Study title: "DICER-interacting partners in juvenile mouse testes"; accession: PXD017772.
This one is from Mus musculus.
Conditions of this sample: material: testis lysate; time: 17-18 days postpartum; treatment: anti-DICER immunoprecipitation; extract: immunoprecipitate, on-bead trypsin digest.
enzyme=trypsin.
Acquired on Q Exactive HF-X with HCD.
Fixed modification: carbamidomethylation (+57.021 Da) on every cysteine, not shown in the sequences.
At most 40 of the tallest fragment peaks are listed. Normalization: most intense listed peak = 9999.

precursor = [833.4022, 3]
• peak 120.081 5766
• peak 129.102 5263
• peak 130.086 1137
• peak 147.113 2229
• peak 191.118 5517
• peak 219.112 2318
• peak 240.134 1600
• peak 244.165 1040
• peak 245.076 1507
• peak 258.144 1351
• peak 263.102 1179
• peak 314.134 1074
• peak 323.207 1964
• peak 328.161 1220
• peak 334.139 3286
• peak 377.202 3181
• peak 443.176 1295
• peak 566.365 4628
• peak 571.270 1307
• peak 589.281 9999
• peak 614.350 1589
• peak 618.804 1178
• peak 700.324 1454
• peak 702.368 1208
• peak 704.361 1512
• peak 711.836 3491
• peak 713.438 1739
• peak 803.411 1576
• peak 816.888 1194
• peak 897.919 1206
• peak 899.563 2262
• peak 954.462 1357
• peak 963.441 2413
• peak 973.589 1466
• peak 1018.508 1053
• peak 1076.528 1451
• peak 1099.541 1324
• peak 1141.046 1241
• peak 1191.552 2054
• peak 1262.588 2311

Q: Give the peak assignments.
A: imm. F at 120.081, y1-H2O at 129.102, y1-NH3 at 130.086, y1 at 147.113, a2 at 191.118, b2 at 219.112, int. DE at 245.076, y2-H2O at 258.144, int. FD at 263.102, int. PDT at 314.134, b3 at 334.139, y3 at 377.202, int. PDTE at 443.176, y5-H2O at 571.270, y5 at 589.281, b10²⁺ at 618.804, y12²⁺ at 700.324, y6 at 702.368, b6 at 704.361, b12²⁺ at 711.836, y7 at 803.411, y15²⁺ at 897.919, y16²⁺ at 954.462, y8 at 963.441, y17²⁺ at 1018.508, y9 at 1076.528, b9 at 1099.541, y10 at 1191.552, y11 at 1262.588

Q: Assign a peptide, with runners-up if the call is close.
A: AFDEKLFTFHADICTLPDTEK
Confidence: almost certain, 99%
Not ruled out: none close

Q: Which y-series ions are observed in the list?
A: y1, y3, y5, y6, y7, y8, y9, y10, y11, y12, y15, y16 and y17.

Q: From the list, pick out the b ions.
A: b2, b3, b6, b9, b10 and b12.